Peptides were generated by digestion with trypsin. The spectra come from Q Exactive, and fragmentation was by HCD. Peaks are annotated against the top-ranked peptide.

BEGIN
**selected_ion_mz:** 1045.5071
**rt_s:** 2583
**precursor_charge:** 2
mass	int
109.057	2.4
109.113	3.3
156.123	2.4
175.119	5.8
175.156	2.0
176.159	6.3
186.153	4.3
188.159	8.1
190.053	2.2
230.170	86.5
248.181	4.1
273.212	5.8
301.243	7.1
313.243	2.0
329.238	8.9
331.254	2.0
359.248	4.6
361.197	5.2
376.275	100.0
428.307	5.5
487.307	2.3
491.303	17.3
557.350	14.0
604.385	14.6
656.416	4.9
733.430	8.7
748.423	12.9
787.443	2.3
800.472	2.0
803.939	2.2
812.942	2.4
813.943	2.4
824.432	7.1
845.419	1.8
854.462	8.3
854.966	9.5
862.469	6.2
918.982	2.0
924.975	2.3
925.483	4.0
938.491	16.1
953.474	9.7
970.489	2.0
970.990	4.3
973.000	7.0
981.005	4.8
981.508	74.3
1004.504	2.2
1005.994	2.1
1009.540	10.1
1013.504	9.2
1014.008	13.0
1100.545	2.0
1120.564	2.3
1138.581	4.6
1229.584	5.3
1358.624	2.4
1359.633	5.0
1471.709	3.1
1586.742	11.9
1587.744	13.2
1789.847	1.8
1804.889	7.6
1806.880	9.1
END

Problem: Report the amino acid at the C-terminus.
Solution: Residue: lysine (K).

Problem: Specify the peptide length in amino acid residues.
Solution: 12 amino acid residues.

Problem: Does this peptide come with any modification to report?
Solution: The answer is yes: acetylation on the N-terminus, oxidation on M1, oxidation on M3, a TMT 6/10/11-plex tag on K5 and a TMT 6/10/11-plex tag on K12.

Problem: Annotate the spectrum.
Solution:
mz,ion
376.275,y1
491.303,y2
604.385,y3
733.430,y4
862.469,y5
1009.540,y6
1138.581,y7
748.423,y8(2+)
812.942,y9(2+)
190.053,b1
359.248,y1-NH3
1120.564,y7-H2O
803.939,y9-H2O(2+)
1013.504,precursor-CH4SO(2+)
230.170,whole tag
1014.008,precursor-CH4SO(2+) isotope

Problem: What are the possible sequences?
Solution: [Acetyl]-M[Oxidation]EM[Oxidation]EK[TMT6plex]EFEEIDK[TMT6plex]
Assignment confidence: very strong, 99%
Lower-ranked matches: none